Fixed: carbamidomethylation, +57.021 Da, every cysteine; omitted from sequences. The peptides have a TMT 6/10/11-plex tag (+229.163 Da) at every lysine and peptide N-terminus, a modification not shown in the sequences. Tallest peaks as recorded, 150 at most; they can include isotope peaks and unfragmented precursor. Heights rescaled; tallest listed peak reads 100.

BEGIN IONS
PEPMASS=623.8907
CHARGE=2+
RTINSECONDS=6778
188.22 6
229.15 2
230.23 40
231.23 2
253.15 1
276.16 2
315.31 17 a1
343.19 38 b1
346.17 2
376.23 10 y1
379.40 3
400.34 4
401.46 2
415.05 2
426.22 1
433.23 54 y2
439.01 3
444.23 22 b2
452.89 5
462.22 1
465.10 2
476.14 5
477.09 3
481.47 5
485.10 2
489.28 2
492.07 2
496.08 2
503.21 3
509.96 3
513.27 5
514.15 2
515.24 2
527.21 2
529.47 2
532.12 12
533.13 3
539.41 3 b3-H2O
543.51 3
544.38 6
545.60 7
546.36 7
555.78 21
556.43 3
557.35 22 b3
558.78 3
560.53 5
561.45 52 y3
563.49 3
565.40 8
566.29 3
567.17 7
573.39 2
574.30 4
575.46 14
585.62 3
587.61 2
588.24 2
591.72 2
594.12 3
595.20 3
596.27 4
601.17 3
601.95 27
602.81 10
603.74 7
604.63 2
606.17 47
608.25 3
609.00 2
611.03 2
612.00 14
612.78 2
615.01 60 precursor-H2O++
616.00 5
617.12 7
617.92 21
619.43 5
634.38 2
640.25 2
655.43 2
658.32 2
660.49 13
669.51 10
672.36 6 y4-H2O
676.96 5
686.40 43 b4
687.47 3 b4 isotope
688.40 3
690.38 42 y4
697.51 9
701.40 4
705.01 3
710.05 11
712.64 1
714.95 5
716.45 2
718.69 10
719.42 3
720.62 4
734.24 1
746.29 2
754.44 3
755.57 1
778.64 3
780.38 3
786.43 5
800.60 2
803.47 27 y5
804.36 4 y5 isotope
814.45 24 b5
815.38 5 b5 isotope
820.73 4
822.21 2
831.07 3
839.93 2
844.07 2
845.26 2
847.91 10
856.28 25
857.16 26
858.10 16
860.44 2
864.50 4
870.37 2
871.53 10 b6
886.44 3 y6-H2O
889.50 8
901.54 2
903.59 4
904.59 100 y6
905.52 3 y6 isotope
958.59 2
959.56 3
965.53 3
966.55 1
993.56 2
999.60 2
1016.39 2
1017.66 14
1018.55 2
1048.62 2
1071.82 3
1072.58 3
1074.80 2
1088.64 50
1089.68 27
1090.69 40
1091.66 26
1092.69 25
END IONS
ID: ITLEQGK (99%)
Monoisotopic mass: 1245.7698 Da
Precursor mass error: -2.4 ppm
Explained intensity: 40%
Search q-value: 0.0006
Specificity: one end was not made by the enzyme

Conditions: Organism: Rattus norvegicus. Liver homogenised, or plasma depleted of six abundant proteins; SDS denaturation, TCEP/iodoacetamide, acetone precipitation, trypsin/LysC digest, TMT labelling, high-pH reversed-phase fractionation into 8 fractions; nanoLC C18 75 cm, Orbitrap Fusion Lumos SPS-MS3. The proteins had been digested by trypsin. The instrument was Orbitrap Fusion Lumos, and the fragmentation method was CID. The fragment scans are low resolution (about ±0.5 m/z).